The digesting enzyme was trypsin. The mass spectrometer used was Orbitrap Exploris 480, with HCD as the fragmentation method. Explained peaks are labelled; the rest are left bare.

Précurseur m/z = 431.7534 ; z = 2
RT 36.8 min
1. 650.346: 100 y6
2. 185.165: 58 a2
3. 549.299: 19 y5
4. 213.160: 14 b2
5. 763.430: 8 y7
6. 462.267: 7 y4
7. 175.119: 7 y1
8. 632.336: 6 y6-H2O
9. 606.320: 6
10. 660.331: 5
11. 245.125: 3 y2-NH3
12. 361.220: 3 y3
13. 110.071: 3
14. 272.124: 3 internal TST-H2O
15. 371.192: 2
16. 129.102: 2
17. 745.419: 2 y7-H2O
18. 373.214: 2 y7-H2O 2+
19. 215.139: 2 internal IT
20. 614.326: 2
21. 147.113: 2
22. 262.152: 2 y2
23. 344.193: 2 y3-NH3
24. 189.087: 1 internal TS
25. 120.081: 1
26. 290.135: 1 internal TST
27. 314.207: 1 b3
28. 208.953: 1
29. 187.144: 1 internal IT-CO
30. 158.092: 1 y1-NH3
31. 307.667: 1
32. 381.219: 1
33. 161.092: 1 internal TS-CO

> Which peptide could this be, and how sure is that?
VITSTVSR (high)